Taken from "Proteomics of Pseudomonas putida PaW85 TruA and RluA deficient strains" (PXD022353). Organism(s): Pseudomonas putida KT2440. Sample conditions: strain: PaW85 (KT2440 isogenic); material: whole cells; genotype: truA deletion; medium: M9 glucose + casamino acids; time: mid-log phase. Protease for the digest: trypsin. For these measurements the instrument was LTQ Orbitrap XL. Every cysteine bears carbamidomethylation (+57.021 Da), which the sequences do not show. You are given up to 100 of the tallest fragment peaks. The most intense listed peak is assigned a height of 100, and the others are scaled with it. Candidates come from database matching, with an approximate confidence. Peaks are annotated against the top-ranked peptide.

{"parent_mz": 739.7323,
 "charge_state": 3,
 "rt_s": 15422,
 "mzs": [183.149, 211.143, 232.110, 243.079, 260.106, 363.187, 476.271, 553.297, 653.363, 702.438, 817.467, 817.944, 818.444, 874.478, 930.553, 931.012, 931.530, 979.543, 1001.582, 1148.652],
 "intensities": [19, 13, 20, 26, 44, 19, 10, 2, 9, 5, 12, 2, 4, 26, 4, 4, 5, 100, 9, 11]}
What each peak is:
183.15 → int. PI-CO
211.14 → int. PI
232.11 → a2
260.11 → b2
363.19 → y3
476.27 → y4
553.30 → int. PILND
653.36 → y17³⁺
702.44 → y6
817.47 → y7
817.94 → y14²⁺
874.48 → y15²⁺
930.55 → y8
931.01 → y16²⁺
979.54 → y17²⁺
1001.58 → y9
1148.65 → y10
Sequences that fit:
* VCPILNDEKFALDLLLSEK (99%)
Modified residues: only the fixed ones
Chemical formula: C100H165N23O31S
Calculated monoisotopic mass: 2216.1763 Da
Precursor error: -0.5 ppm
Intensity explained: 90%
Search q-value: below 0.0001
Protein: Glutamate-pyruvate aminotransferase AlaA (alaA, Q88LQ7)
Position in protein: 341-359
Taxon: Pseudomonas putida
Order not shown by the fragments: V1-C2, N6-K9, S17-K19